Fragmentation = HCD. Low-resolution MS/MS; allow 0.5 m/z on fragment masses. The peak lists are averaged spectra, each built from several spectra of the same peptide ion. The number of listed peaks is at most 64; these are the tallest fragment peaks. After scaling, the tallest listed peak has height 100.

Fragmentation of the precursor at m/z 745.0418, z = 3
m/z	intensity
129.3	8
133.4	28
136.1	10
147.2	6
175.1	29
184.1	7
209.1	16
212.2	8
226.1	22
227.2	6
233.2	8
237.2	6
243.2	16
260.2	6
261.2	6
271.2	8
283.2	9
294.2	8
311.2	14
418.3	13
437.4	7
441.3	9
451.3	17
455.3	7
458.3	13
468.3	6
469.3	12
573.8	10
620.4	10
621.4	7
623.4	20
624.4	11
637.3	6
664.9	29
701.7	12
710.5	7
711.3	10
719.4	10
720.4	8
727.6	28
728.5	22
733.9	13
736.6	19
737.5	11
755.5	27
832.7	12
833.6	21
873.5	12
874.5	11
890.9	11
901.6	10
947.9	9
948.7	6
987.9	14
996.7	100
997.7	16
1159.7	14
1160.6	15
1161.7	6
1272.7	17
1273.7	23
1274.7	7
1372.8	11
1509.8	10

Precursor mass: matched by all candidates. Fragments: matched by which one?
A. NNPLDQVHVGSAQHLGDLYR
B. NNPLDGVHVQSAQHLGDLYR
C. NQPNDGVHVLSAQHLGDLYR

Final answer: C, NQPNDGVHVLSAQHLGDLYR. b and y ions matched in the spectrum: 11 for A, 12 for B and 17 for C.

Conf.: 99%
Peak labels:
| m/z | ion |
|---|---|
| 136.1 | immonium Y |
| 175.1 | y_1 |
| 226.1 | b_2-NH3 or y_3++ |
| 243.2 | b_2 |
| 451.3 | y_3 |
| 458.3 | y_12+++ |
| 623.4 | y_5 |
| 637.3 | y_11++ |
| 719.4 | y_6-NH3 |
| 736.6 | y_6 |
| 737.5 | y_6 isotope |
| 873.5 | y_7 |
| 890.9 | y_16++ |
| 1159.7 | y_10 |
| 1161.7 | b_11 |
| 1272.7 | y_11 |